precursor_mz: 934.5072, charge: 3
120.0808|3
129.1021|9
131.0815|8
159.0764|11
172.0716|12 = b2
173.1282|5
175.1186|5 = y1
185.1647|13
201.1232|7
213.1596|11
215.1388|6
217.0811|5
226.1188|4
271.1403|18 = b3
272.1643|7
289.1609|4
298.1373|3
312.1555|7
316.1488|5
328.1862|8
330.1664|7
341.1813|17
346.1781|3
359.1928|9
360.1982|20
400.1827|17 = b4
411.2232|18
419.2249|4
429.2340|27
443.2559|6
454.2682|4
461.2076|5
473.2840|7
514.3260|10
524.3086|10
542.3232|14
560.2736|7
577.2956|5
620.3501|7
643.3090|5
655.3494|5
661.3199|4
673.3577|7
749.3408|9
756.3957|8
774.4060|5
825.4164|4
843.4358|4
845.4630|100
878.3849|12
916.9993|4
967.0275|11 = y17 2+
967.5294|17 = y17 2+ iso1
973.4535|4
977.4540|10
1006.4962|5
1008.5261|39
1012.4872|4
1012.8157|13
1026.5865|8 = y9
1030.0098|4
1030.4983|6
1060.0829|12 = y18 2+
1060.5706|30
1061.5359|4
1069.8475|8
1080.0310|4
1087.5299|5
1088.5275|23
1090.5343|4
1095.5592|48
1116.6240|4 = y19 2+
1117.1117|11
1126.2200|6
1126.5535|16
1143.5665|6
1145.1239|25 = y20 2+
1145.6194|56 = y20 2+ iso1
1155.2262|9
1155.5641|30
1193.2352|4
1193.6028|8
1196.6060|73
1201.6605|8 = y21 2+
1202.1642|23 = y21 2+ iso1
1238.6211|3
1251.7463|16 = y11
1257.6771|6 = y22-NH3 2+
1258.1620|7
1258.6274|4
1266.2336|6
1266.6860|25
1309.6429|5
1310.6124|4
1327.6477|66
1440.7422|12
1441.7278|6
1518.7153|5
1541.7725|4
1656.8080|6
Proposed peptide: NGVEIGLWTQSDLHPKPEISALLQR
Assignment confidence: high
Monoisotopic mass: 2800.4872 Da; Precursor error: +4.5 ppm; Bonds covered: 10 of 24; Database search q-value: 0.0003; Protein: Glycoside hydrolase family 31 (Amuc_1008, B2UQU9); Taxon: Akkermansia muciniphila; Order not shown by the fragments: N1-G2, T9-H14, P15-K16, P17-Q24
Likely also present: IVDTLMTSYPQFIANR, charge 2, m/z 934.99; its peaks: 213.1596 is b2, 289.1609 is y2, 328.1862 is b3, 360.1982 is y3, 429.2340 is b4, 473.2840 is y4, 620.3501 is y5, 673.3577 is b6, 774.4060 is b7, 845.4630 is y7, 1008.5261 is y8, 1095.5592 is y9, 1196.6060 is y10, 1327.6477 is y11, 1541.7725 is y13, 1656.8080 is y14

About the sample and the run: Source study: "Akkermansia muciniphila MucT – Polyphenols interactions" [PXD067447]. Source species: Akkermansia muciniphila ATCC BAA-835. Sample conditions: strain: MucT (ATCC BAA-835); material: cells; medium: basal medium; treatment: vehicle control; time: 21 h. Digestion was done with trypsin. Data were collected with HCD fragmentation on Orbitrap Exploris 480.